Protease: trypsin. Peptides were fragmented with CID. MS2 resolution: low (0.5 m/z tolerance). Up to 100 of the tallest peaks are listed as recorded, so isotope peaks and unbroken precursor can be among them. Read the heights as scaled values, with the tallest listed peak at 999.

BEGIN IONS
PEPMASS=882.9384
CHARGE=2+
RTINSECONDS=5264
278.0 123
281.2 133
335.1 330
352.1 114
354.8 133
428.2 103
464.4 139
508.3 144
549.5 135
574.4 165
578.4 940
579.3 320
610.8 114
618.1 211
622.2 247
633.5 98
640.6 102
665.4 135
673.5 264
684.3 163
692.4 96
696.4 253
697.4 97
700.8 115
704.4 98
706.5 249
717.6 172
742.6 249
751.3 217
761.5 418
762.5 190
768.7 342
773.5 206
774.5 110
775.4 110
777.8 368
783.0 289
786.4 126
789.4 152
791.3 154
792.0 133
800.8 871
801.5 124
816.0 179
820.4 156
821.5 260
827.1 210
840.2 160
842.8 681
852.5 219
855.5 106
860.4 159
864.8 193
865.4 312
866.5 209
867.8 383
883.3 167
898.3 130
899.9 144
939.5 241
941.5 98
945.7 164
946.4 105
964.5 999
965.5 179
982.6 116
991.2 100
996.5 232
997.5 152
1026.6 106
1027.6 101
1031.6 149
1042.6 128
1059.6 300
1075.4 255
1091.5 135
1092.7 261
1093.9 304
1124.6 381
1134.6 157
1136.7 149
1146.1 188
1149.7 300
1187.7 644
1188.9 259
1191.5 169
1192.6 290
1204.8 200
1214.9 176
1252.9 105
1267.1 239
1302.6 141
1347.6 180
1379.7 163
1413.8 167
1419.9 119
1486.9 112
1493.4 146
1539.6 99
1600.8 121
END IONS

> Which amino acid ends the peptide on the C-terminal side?
Residue: methionine (M).

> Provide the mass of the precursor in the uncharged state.
Taking the proton mass 1.00728 off the m/z and then multiplying by 2 gives 1763.862 Da.

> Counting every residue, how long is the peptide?
The peptide is 15 residues long.

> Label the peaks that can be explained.
964.5 y8; 578.4 y4; 800.8 b14 2+; 1187.7 b11; 579.3 y4 13C; 1059.6 b10; 673.5 b6; 1092.7 y9; 1188.9 b11 13C; 706.5 y5; 965.5 y8 13C; 1191.5 y10; 1413.8 b13; 574.4 b5; 945.7 b9; 860.4 y7-NH3; 820.4 y6; 1031.6 a10; 1042.6 b10-NH3; 352.1 y2

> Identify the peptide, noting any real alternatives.
LLEAFVQSGNKPEWM[Oxidation]
Assignment confidence: 99%

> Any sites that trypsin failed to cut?
There are none.

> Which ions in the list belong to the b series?
b5, b6, b9, b10, b11, b13 and b14.

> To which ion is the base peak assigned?
The ion y8 gives the peak at m/z 964.5; it corresponds to the last 8 residues (SGNKPEWM), charge 1+.